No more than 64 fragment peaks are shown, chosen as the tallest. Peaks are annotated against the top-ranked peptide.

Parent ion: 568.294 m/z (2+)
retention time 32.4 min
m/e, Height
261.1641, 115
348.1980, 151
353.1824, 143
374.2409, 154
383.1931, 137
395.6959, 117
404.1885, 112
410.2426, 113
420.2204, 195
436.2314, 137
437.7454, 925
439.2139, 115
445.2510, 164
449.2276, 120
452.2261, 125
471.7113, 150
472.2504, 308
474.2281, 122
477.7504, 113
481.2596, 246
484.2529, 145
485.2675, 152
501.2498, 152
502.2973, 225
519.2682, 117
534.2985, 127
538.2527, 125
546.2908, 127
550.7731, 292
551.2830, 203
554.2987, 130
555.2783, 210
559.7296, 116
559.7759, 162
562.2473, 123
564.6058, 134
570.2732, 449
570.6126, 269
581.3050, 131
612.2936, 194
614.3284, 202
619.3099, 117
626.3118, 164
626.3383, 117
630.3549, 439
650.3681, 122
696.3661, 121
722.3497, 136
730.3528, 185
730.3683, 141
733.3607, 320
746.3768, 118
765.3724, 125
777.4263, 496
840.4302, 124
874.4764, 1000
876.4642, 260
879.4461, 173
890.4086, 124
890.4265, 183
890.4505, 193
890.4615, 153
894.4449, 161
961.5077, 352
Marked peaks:
| m/z | ion |
|---|---|
| 374.2409 | y3+ |
| 502.2973 | y4+ |
| 630.3549 | y5+ |
| 777.4263 | y6+ |
| 874.4764 | y7+ |
| 437.7454 | y7++ |
| 961.5077 | y8+ |
| 481.2596 | y8++ |
| 485.2675 | y4-NH3+ |
| 472.2504 | y8-H2O++ |
| 559.7759 | p-NH3++ |
| 484.2529 | int(QQLN) |
| 614.3284 | int(PFQQL) |
Shortlist:
1. SSSPFQQLNK (0.99)
Modified residues: none
Calculated monoisotopic mass: 1134.5669 Da
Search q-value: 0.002
Neutral mass: 1134.573 Da

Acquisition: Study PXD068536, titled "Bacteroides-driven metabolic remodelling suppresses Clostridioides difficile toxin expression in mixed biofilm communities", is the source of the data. Species sampled: Phocaeicola dorei CL02T00C15. The sample: strain: CL02T00C15; medium: SAB+ broth. Proteolysis: trypsin. Mass spectrometer: timsTOF Pro.